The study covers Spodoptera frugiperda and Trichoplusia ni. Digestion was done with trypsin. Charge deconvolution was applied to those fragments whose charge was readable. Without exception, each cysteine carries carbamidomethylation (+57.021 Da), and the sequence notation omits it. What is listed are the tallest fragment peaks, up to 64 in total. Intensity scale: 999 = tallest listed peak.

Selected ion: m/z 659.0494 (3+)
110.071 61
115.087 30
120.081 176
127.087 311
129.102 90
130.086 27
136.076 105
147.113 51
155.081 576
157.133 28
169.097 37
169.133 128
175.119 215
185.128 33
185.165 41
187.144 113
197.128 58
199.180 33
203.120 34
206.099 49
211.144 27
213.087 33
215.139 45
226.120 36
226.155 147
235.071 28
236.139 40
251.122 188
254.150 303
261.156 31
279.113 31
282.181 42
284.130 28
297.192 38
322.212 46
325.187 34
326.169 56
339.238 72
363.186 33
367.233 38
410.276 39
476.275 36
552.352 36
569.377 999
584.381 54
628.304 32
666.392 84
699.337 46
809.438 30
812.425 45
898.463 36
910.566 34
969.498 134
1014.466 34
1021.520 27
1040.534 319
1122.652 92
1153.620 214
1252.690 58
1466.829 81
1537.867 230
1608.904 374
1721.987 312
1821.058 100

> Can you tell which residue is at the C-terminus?
It is arginine (R).

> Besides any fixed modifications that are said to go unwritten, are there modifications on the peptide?
None to report.

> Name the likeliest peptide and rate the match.
GPVLAATSRPDLLDPALLR - confident, 99%

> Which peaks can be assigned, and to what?
127.087 [a2], 155.081 [b2], 157.133 [int. LA-CO], 169.097 [int. PA], 169.133 [int. PV-CO], 175.119 [y1], 185.128 [int. LA], 197.128 [int. PV], 213.087 [int. PD], 226.155 [a3], 236.139 [b3-H2O], 254.150 [b3], 282.181 [int. PAL], 326.169 [int. PDL], 339.238 [a4], 367.233 [b4], 552.352 [y5-NH3], 569.377 [y5], 666.392 [y6-H2O], 910.566 [y8], 1122.652 [y10], 1466.829 [y13], 1537.867 [y14], 1608.904 [y15], 1721.987 [y16], 1821.058 [y17]

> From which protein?
Peroxisomal ATPase PEX1 (SFRICE_009991, A0A2H1W6M7, Spodoptera frugiperda), residues 820 to 838; number of other genes with the same peptide: 2.